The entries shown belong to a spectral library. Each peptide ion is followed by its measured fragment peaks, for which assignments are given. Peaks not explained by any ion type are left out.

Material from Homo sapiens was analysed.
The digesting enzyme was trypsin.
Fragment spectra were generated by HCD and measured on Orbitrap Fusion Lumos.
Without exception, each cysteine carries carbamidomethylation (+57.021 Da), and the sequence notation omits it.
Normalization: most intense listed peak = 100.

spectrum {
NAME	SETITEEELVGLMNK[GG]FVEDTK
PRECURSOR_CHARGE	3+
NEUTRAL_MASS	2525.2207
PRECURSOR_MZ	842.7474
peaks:
189.087 ... 36 [a2]
217.082 ... 61 [b2]
248.160 ... 26 [y2]
300.119 ... 48 [b3-H2O]
318.130 ... 46 [b3]
413.204 ... 28 [b4-H2O]
489.185 ... 25 [internal TEEE]
492.229 ... 25 [y4]
591.302 ... 18 [y5]
738.361 ... 66 [y6]
933.476 ... 19 [y15^2+]
1048.513 ... 45 [y17^2+]
1094.550 ... 35 [y8]
1225.583 ... 44 [y9]
1395.692 ... 100 [y11]
1494.774 ... 37 [y12]
}
Confidence: 0.99

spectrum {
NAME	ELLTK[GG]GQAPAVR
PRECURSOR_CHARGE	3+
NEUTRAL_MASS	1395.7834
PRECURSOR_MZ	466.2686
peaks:
175.119 ... 22 [y1]
215.138 ... 43 [a2]
221.642 ... 42 [y4^2+]
225.123 ... 7 [b2-H2O]
257.159 ... 8 [y5^2+]
338.211 ... 9 [b3-H2O]
345.223 ... 15 [y3]
428.224 ... 13 [internal K[GG]GQ]
439.256 ... 14 [b4-H2O]
442.277 ... 100 [y4]
513.313 ... 32 [y5]
641.373 ... 13 [y6]
681.372 ... 16 [y7-NH3]
698.394 ... 44 [y7]
}
Confidence: 0.99

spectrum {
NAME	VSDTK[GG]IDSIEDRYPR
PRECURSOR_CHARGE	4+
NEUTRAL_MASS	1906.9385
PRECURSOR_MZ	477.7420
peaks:
159.113 ... 22 [a2]
187.107 ... 17 [b2]
201.124 ... 12 [internal SI]
296.171 ... 21 [y4^2+]
353.685 ... 16 [y5^2+]
418.206 ... 14 [y6^2+]
518.267 ... 71 [y8^2+]
575.780 ... 100 [y9^2+]
632.321 ... 62 [y10^2+]
632.823 ... 64 [y10^2+ isotope]
753.389 ... 18 [y11^2+]
803.917 ... 13 [y12^2+]
}
Confidence: 0.99